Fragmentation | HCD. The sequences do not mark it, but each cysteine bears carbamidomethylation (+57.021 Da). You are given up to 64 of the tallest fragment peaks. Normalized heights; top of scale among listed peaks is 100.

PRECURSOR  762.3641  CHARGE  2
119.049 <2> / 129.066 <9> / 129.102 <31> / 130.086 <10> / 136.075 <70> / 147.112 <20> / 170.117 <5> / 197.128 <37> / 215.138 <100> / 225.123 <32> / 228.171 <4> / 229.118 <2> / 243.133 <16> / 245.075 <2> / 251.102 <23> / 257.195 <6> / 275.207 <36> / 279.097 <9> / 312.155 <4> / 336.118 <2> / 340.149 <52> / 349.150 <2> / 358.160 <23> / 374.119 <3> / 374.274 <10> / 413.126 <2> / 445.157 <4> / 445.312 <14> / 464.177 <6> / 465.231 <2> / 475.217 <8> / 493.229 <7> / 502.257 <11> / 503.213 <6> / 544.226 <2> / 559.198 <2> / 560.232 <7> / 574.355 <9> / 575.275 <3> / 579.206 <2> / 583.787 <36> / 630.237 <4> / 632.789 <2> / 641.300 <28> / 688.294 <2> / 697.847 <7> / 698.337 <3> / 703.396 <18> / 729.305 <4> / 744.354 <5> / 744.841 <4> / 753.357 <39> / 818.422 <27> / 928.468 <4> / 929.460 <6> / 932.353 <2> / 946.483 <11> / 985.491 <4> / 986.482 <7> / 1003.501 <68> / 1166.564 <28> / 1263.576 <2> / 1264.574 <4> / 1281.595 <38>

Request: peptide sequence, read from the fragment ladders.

The precursor at m/z 762.3641 with charge 2+ has a neutral mass of 1522.714 Da.

Beginning at water plus a proton (19.018), read the y ions from the C-terminus:
y1 147.112: +128.094 = K
y2 275.207: +128.095 = K
y3 374.274: +99.067 = V
y4 445.312: +71.038 = A
y5 574.355: +129.043 = E
y6 703.396: +129.041 = E
y7 818.422: +115.026 = D
y8 946.483: +128.061 = Q
y9 1003.501: +57.018 = G
y10 1166.564: +163.063 = Y
y11 1281.595: +115.031 = D
From the last y ion to the whole peptide (MH+): 242.13 = a mass that would fit E + L/I, or K + N

In the b series, reading runs from the N-terminus and begins at a proton (1.007):
b2 243.133: +242.126 = a mass that would fit E + L/I, or K + N
b3 358.160: +115.027 = D

Partial sequence: <242.126>DYGQDEEAVKK.

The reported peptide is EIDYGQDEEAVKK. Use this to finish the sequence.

EI accounts for the 242.126 gap (calc. 242.127).
Calculated mass 1522.715 Da; observed 1522.714 Da.

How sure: very high, 99%
Identified fragments: y1 +K = 147.112; y2 +K = 275.207; y3 +V = 374.274; y4 +A = 445.312; y5 +E = 574.355; y6 +E = 703.396; y7 +D = 818.422; y8 +Q = 946.483; y9 +G = 1003.501; y9 2+ = 502.257; y10 +Y = 1166.564; y10 2+ = 583.787; y11 +D = 1281.595; y11 2+ = 641.300; y12 2+ +I = 697.847; b2 +EI = 243.133; b3 +D = 358.160; y1-H2O = 129.102; y1-NH3 = 130.086; y2-H2O = 257.195; y8-H2O = 928.468; y8-NH3 = 929.460; y8-NH3 2+ = 465.231; y9-H2O = 985.491; y9-NH3 = 986.482; y10-NH3 2+ = 575.275; y11-H2O = 1263.576; y11-NH3 = 1264.574; y11-NH3 2+ = 632.789; b2-H2O = 225.123; b3-H2O = 340.149; b4-H2O = 503.213; b5-H2O = 560.232; b6-H2O = 688.294; b8-H2O = 932.353; a2 = 215.138; precursor-H2O 2+ = 753.357; int(VK) = 228.171; int(ID) = 229.118; int(DE) = 245.075; int(DY-CO) = 251.102; int(DY) = 279.097; int(DYG) = 336.118; int(YGQ) = 349.150; int(DEE) = 374.119; int(DEEA) = 445.157; int(DYGQ) = 464.177; Y immonium = 136.075